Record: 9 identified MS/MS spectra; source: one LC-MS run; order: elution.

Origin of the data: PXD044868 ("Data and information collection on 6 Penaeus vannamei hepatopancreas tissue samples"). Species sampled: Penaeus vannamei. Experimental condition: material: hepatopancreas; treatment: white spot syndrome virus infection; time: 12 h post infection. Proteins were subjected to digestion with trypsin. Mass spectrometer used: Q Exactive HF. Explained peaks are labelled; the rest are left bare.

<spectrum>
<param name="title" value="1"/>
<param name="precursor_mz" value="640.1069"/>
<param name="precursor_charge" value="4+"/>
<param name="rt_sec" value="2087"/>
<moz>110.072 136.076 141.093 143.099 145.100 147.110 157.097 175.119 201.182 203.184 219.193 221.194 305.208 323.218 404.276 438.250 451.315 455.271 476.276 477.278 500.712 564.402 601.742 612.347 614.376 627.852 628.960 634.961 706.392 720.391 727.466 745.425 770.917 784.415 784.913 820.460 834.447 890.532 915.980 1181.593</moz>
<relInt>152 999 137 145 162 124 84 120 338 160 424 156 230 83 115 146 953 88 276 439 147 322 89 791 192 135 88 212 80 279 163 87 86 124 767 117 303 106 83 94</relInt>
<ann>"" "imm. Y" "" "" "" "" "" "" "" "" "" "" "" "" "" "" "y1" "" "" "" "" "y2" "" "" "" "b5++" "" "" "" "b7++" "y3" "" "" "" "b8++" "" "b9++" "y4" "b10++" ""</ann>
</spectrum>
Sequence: [+304.2054]-K[+304.2054]MQEEGQEVYYIK[+304.2054]
Chance of being right: 0.99

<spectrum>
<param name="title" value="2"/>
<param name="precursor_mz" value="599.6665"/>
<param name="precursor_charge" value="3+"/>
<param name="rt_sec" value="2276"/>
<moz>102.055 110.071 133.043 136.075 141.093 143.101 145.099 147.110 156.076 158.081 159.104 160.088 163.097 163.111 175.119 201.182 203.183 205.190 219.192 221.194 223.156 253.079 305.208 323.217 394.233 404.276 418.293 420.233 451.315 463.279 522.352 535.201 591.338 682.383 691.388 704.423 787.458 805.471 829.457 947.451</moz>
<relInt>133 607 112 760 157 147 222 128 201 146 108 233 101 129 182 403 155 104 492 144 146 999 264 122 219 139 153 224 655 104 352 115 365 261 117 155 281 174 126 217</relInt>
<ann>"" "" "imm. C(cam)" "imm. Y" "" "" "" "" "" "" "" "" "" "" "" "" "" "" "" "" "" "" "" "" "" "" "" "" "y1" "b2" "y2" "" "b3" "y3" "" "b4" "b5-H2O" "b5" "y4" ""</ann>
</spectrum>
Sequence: [+304.2054]-GTQLTYFC[+57.0215]AK[+304.2054]
Chance of being right: 0.99

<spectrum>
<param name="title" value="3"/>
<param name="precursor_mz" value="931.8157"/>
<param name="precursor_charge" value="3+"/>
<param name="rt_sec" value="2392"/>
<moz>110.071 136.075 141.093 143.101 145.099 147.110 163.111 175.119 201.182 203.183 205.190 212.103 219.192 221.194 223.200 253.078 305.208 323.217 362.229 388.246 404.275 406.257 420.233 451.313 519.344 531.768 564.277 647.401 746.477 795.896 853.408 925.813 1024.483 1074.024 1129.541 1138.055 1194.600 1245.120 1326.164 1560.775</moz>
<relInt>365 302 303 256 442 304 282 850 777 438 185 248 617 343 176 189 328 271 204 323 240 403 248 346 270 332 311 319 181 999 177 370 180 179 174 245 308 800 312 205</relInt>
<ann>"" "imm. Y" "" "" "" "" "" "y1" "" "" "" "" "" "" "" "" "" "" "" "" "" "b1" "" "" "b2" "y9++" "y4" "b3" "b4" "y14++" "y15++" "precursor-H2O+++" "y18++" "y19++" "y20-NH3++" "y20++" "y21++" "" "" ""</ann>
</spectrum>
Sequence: [+304.2054]-TIQVNVEDSIAQESGPTRPYER
Chance of being right: 0.90

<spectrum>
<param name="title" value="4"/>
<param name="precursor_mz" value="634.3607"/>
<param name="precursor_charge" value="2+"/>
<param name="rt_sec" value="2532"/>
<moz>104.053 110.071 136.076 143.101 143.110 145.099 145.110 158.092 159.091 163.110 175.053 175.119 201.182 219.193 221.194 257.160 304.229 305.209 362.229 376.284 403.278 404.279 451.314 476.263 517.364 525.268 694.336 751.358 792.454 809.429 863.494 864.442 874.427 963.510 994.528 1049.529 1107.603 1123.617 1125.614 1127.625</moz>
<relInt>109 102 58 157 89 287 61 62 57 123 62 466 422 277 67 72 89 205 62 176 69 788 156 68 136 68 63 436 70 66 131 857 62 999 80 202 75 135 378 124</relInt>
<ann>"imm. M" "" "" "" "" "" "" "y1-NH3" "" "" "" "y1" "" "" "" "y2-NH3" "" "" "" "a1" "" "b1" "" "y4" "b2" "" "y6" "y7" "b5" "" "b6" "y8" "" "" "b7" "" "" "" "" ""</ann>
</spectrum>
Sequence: [+304.2054]-VIGSMAMVR
Chance of being right: 0.99

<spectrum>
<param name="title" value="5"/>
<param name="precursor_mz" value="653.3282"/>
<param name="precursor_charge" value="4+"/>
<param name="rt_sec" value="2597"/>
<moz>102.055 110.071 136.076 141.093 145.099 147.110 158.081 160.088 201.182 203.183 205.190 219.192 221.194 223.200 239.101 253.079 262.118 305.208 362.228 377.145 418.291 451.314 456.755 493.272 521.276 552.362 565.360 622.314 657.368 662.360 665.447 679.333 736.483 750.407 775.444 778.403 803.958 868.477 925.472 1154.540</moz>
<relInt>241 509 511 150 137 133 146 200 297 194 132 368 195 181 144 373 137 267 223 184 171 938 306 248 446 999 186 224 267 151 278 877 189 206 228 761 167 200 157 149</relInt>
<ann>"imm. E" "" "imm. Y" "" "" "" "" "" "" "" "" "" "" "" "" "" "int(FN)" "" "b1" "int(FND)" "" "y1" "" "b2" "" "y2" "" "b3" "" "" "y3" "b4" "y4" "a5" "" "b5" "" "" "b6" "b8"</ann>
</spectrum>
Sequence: [+304.2054]-GMEGVFNDYGQQDEALTK[+304.2054]
Chance of being right: 0.99

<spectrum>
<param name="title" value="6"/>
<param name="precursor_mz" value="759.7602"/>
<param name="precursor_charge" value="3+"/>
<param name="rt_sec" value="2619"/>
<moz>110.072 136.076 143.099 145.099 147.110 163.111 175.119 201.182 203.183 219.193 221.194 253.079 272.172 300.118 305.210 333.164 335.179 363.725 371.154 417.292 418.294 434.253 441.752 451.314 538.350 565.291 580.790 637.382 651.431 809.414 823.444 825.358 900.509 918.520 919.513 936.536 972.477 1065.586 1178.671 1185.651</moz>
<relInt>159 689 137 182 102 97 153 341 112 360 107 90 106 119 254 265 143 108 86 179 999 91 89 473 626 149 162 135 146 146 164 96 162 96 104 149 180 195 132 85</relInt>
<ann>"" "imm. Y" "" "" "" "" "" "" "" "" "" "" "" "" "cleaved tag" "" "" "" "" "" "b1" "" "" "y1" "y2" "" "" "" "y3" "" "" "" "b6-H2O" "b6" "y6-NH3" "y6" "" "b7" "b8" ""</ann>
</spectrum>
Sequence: [+304.2054]-LPTQSSFLYGNNISK[+304.2054]
Chance of being right: 0.99

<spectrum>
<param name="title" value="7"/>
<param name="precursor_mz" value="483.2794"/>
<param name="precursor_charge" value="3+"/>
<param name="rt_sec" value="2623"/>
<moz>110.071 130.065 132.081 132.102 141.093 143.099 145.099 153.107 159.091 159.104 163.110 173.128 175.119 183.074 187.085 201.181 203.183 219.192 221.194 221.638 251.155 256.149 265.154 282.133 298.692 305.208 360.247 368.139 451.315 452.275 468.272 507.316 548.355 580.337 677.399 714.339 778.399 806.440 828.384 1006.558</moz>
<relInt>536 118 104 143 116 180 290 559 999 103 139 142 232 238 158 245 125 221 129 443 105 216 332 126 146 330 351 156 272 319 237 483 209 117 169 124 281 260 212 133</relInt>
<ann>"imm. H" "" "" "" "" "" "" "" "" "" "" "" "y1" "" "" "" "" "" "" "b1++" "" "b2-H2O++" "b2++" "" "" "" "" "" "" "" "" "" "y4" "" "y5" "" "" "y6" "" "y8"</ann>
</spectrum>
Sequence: [+304.2054]-HSLEEFLIR
Chance of being right: 0.99

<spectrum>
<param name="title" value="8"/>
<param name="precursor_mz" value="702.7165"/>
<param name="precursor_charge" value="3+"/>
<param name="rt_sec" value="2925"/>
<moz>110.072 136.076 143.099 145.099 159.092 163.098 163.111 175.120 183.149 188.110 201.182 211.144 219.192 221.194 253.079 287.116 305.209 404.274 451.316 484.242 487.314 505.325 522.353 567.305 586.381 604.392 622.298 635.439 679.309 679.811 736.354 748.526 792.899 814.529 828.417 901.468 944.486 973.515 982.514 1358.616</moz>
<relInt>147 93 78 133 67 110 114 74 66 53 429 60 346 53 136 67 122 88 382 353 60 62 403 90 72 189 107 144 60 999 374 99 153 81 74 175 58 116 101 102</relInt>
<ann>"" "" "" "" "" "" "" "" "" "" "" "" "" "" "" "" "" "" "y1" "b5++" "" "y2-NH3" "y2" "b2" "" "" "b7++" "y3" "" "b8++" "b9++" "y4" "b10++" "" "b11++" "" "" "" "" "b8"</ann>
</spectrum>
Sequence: [+304.2054]-FDREDFEDLLAK[+304.2054]
Chance of being right: 0.99

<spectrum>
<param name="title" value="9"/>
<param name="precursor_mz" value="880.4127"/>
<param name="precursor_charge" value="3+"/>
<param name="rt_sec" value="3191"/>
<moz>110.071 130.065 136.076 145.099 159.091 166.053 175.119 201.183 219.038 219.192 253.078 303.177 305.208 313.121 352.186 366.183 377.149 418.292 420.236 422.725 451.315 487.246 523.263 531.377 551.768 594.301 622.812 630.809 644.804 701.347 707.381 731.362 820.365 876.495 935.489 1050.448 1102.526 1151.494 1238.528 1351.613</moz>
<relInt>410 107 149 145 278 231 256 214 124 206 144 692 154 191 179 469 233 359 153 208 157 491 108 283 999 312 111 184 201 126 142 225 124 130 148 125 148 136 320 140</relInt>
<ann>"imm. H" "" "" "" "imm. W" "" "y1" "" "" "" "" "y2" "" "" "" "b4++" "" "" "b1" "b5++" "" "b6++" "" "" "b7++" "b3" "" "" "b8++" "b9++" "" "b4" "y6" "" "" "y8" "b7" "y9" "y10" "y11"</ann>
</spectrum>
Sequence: [+304.2054]-DSSHLEEWLSTTEC[+57.0215]ELDQR
Chance of being right: 0.99